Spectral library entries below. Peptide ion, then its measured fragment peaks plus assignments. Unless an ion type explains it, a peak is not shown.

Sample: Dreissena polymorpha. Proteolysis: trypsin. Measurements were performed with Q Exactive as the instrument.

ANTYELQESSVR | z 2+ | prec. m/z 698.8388
#1 m/z 136.076 (I=256) immonium Y
#2 m/z 158.092 (I=71) a2
#3 m/z 169.061 (I=198) b2-NH3
#4 m/z 175.119 (I=232) y1
#5 m/z 186.087 (I=523) b2
#6 m/z 188.104 (I=24) NT-CO internal
#7 m/z 198.088 (I=26) NT-H2O internal
#8 m/z 216.097 (I=79) NT internal
#9 m/z 237.123 (I=337) TY-CO internal
#10 m/z 247.107 (I=72) TY-H2O internal
#11 m/z 258.107 (I=24) QE internal
#12 m/z 265.118 (I=179) TY internal
#13 m/z 269.124 (I=288) b3-H2O
#14 m/z 270.107 (I=58) b3-NH3
#15 m/z 274.188 (I=36) y2
#16 m/z 287.134 (I=318) b3
#17 m/z 293.114 (I=117) YE internal
#18 m/z 361.220 (I=96) y3
#19 m/z 376.149 (I=110) TYE-H2O internal
#20 m/z 394.159 (I=120) TYE internal
#21 m/z 432.188 (I=24) b4-H2O
#22 m/z 448.251 (I=347) y4
#23 m/z 561.228 (I=26) b5-H2O
#24 m/z 562.220 (I=23) b5-NH3
#25 m/z 577.294 (I=364) y5
#26 m/z 597.294 (I=67) y10-H2O(2+)
#27 m/z 687.341 (I=65) y6-H2O
#28 m/z 688.328 (I=118) y6-NH3
#29 m/z 705.352 (I=699) y6
#30 m/z 818.435 (I=979) y7
#31 m/z 929.471 (I=123) y8-H2O
#32 m/z 930.460 (I=102) y8-NH3
#33 m/z 947.478 (I=1000) y8
#34 m/z 1110.542 (I=480) y9
#35 m/z 1211.590 (I=295) y10
Confidence in the match: 99%

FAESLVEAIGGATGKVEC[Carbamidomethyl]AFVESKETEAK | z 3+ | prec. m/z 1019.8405
#1 m/z 218.150 (I=202) y2
#2 m/z 219.113 (I=553) b2
#3 m/z 229.118 (I=190) VE internal
#4 m/z 258.145 (I=179) KE internal
#5 m/z 300.155 (I=199) VEA internal
#6 m/z 348.154 (I=410) b3
#7 m/z 417.175 (I=178) b4-H2O
#8 m/z 435.188 (I=198) b4
#9 m/z 448.239 (I=210) y4
#10 m/z 520.276 (I=245) a5
#11 m/z 530.261 (I=159) b5-H2O
#12 m/z 548.268 (I=196) b5
#13 m/z 577.284 (I=222) y5
#14 m/z 629.322 (I=174) b6-H2O
#15 m/z 776.392 (I=168) b7
#16 m/z 792.412 (I=369) y7
#17 m/z 847.413 (I=224) b8
#18 m/z 921.450 (I=358) y8
#19 m/z 956.967 (I=255) y17(2+)
#20 m/z 1049.510 (I=1000) y20(2+)
#21 m/z 1060.525 (I=769) b21-NH3(2+)
#22 m/z 1106.055 (I=474) y21(2+)
#23 m/z 1141.576 (I=496) y22(2+)
#24 m/z 1167.595 (I=287) y10
#25 m/z 1168.580 (I=175) b23-NH3(2+)
#26 m/z 1197.080 (I=180) y23-H2O(2+)
#27 m/z 1197.584 (I=291) y23-NH3(2+)
#28 m/z 1206.099 (I=626) y23(2+)
#29 m/z 1238.609 (I=243) y11
#30 m/z 1255.624 (I=627) y24(2+)
#31 m/z 1398.663 (I=303) y12
#32 m/z 1527.686 (I=448) y13
#33 m/z 1626.758 (I=352) y14
Confidence in the match: 99%

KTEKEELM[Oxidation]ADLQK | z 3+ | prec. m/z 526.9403
#1 m/z 129.102 (I=1000) y1-H2O
#2 m/z 130.087 (I=125) y1-NH3
#3 m/z 147.113 (I=169) y1
#4 m/z 213.124 (I=18) b2-NH3
#5 m/z 257.159 (I=19) y2-H2O
#6 m/z 258.145 (I=83) y2-NH3
#7 m/z 359.190 (I=22) b3
#8 m/z 388.253 (I=61) y3
#9 m/z 503.274 (I=19) y4
#10 m/z 574.315 (I=68) y5
#11 m/z 596.282 (I=21) b10(2+)
#12 m/z 610.817 (I=20) y10(2+)
#13 m/z 657.352 (I=63) y6-CH4SO
#14 m/z 693.861 (I=18) y12-CH4SO(2+)
#15 m/z 717.348 (I=22) y12-NH3(2+)
#16 m/z 721.356 (I=142) y6
#17 m/z 725.854 (I=29) y12(2+)
#18 m/z 770.433 (I=23) y7-CH4SO
#19 m/z 1092.530 (I=20) y9
Confidence in the match: 99%

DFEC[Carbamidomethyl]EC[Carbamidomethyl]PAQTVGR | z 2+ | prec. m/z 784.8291
#1 m/z 120.081 (I=154) immonium F
#2 m/z 133.043 (I=143) immonium C(cam)
#3 m/z 158.093 (I=34) y1-NH3
#4 m/z 175.119 (I=185) y1
#5 m/z 215.114 (I=26) y2-NH3
#6 m/z 232.140 (I=288) y2
#7 m/z 235.108 (I=723) a2
#8 m/z 262.085 (I=76) EC[Carbamidomethyl]-CO internal
#9 m/z 263.102 (I=262) b2
#10 m/z 272.069 (I=134) EC[Carbamidomethyl]-H2O internal
#11 m/z 277.119 (I=26) FE internal
#12 m/z 290.080 (I=266) EC[Carbamidomethyl] internal
#13 m/z 297.156 (I=33) PAQ internal
#14 m/z 331.208 (I=84) y3
#15 m/z 374.136 (I=26) b3-H2O
#16 m/z 392.148 (I=112) b3
#17 m/z 432.257 (I=252) y4
#18 m/z 450.111 (I=92) C[Carbamidomethyl]EC[Carbamidomethyl] internal
#19 m/z 543.288 (I=29) y5-NH3
#20 m/z 552.173 (I=25) b4
#21 m/z 560.317 (I=119) y5
#22 m/z 631.351 (I=73) y6
#23 m/z 710.395 (I=27) y7-H2O
#24 m/z 711.377 (I=78) y7-NH3
#25 m/z 728.405 (I=1000) y7
#26 m/z 870.431 (I=25) y8-H2O
#27 m/z 871.414 (I=58) y8-NH3
#28 m/z 888.436 (I=549) y8
#29 m/z 999.460 (I=27) y9-H2O
#30 m/z 1017.478 (I=325) y9
#31 m/z 1177.505 (I=296) y10
#32 m/z 1306.560 (I=96) y11
Confidence in the match: 99%

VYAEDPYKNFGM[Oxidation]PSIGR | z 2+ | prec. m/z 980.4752
#1 m/z 136.076 (I=360) immonium Y
#2 m/z 175.119 (I=272) y1
#3 m/z 232.140 (I=99) y2
#4 m/z 233.128 (I=77) PY-CO internal
#5 m/z 235.145 (I=545) a2
#6 m/z 261.123 (I=77) PY internal
#7 m/z 263.138 (I=477) b2
#8 m/z 316.116 (I=58) AED internal
#9 m/z 334.176 (I=196) b3
#10 m/z 389.220 (I=107) PYK internal
#11 m/z 479.177 (I=89) YAED internal
#12 m/z 529.308 (I=438) y5
#13 m/z 561.796 (I=66) y10(2+)
#14 m/z 578.242 (I=71) b5
#15 m/z 659.849 (I=282) y12-CH4SO(2+)
#16 m/z 669.370 (I=177) y7-CH4SO
#17 m/z 691.846 (I=386) y12(2+)
#18 m/z 733.365 (I=115) y7
#19 m/z 816.435 (I=207) y8-CH4SO
#20 m/z 880.439 (I=79) y8
#21 m/z 930.480 (I=474) y9-CH4SO
#22 m/z 948.471 (I=1000) precursor-CH4SO(2+)
#23 m/z 971.474 (I=84) precursor-H2O(2+)
#24 m/z 994.482 (I=301) y9
#25 m/z 1122.560 (I=89) y10
#26 m/z 1318.692 (I=706) y12-CH4SO
#27 m/z 1382.678 (I=378) y12
Confidence in the match: 90%

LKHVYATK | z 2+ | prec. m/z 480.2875
#1 m/z 84.081 (I=257) immonium K-NH3
#2 m/z 86.097 (I=161) immonium L/I
#3 m/z 101.108 (I=11) immonium K
#4 m/z 110.072 (I=229) immonium H
#5 m/z 129.102 (I=1000) y1-H2O
#6 m/z 130.087 (I=93) y1-NH3
#7 m/z 136.076 (I=11) immonium Y
#8 m/z 147.113 (I=108) y1
#9 m/z 209.139 (I=78) HV-CO internal
#10 m/z 225.160 (I=19) b2-NH3
#11 m/z 230.150 (I=35) y2-H2O
#12 m/z 237.135 (I=145) HV internal
#13 m/z 242.186 (I=84) b2
#14 m/z 248.160 (I=108) y2
#15 m/z 263.141 (I=14) VY internal
#16 m/z 319.200 (I=46) y3
#17 m/z 336.157 (I=18) YAT internal
#18 m/z 350.690 (I=16) y6-H2O(2+)
#19 m/z 359.697 (I=234) y6(2+)
#20 m/z 361.233 (I=21) b3-H2O
#21 m/z 400.197 (I=56) HVY internal
#22 m/z 415.235 (I=15) y7-NH3(2+)
#23 m/z 423.740 (I=97) y7(2+)
#24 m/z 464.250 (I=22) y4-H2O
#25 m/z 471.235 (I=65) HVYA internal
#26 m/z 482.259 (I=203) y4
#27 m/z 581.328 (I=140) y5
#28 m/z 700.377 (I=38) y6-H2O
#29 m/z 718.388 (I=261) y6
#30 m/z 846.479 (I=15) y7
Confidence in the match: 99%